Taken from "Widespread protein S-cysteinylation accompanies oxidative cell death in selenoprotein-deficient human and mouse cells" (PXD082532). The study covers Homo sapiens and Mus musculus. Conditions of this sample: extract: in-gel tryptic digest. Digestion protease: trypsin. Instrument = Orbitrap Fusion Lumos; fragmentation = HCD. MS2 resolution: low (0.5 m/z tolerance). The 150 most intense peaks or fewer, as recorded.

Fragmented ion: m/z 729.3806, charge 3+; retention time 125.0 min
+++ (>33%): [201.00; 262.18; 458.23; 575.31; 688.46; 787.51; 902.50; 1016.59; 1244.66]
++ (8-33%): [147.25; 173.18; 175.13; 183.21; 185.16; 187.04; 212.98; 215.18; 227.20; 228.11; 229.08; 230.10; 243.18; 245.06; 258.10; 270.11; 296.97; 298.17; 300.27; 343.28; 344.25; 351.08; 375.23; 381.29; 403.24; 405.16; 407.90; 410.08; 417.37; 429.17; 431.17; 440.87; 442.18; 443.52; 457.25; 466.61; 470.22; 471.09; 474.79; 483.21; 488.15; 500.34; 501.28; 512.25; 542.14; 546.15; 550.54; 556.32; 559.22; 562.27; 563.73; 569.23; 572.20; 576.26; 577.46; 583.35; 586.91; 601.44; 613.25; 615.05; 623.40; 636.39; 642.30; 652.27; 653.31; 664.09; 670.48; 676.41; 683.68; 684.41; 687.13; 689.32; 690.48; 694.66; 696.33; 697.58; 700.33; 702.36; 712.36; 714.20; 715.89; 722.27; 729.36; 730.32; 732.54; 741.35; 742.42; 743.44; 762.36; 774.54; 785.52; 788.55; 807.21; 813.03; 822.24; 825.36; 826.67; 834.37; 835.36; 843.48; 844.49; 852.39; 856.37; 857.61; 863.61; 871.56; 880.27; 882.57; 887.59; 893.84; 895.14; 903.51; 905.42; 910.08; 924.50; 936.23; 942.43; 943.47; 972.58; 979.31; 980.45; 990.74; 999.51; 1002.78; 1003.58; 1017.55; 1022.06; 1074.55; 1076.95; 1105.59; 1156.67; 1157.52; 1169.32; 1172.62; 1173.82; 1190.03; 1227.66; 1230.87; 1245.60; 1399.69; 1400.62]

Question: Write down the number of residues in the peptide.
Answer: 18 residues long.

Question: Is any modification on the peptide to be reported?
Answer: Yes. What should be reported: N-ethylmaleimide on C9.

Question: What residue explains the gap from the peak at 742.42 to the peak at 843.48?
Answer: It works out to 101.06, which fits threonine (T) (residue mass 101.05).

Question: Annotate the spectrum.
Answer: 688.46 = y6 | 1244.66 = y10 | 575.31 = y5 | 1016.59 = y9 | 902.50 = y8 | 787.51 = y7 | 262.18 = y2 | 689.32 = y6 isotope | 903.51 = y8 isotope | 375.23 = y3 | 215.18 = a2 | 576.26 = y5 isotope | 742.42 = b6 | 1245.60 = y10 isotope | 243.18 = b2 | 500.34 = b4 | 343.28 = a3 | 843.48 = b7 | 1017.55 = y9 isotope | 788.55 = y7 isotope | 700.33 = b11^2+ | 924.50 = b8-H2O | 670.48 = y6-H2O | 1399.69 = b11 | 972.58 = y16^2+ | 501.28 = b4 isotope

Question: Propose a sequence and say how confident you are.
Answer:
#1 IEKELETVC(+125.05)NDVLSLLDK (prob. 99%)

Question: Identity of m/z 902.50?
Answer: That's y8 at m/z 902.50, in other words the last 8 residues (DVLSLLDK), charge 1+.

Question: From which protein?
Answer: 14-3-3 protein eta (YWHAH, Q04917, Homo sapiens), residues 89 to 106.

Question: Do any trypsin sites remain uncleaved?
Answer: Yes: after K3 (1 in all).

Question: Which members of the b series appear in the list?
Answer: b2, b4, b6, b7 and b11.